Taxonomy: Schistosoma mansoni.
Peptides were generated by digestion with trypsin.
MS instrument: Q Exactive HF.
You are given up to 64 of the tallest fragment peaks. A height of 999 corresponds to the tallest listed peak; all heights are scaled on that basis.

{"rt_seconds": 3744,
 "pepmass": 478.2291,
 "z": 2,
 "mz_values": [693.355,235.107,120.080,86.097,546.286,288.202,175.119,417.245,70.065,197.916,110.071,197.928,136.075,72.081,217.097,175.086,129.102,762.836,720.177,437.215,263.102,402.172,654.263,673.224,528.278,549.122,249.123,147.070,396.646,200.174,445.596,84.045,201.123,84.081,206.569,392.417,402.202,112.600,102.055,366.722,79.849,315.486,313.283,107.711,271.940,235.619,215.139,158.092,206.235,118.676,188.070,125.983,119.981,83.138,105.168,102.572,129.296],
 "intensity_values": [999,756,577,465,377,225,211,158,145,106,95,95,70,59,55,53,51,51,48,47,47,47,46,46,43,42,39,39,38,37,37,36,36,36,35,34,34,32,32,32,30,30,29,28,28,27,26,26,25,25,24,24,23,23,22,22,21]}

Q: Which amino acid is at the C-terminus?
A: Arginine, R.

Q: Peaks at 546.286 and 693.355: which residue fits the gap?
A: Here the gap is 147.069, a match for phenylalanine (F) with its residue mass of 147.068.

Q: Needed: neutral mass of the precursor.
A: Mass (neutral) 954.444 Da, computed as (m/z − 1.00728) × 2.

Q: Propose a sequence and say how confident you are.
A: DFFEELR
Est. probability: 99%

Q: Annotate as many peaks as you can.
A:
  175.119 y1
  288.202 y2
  417.245 y3
  546.286 y4
  693.355 y5
  263.102 b2
  158.092 y1-17
  528.278 y4-18
  235.107 a2
  84.045 imm. E-18
  86.097 imm. L/I
  102.055 imm. E
  120.080 imm. F

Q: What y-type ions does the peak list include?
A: y1, y2, y3, y4 and y5.

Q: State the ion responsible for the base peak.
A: The peak at m/z 693.355 comes from y5, that is, the last 5 residues (FEELR), charge 1+.

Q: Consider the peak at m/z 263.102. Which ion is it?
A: m/z 263.102 is due to b2, that is, the first 2 residues (DF), charge 1+.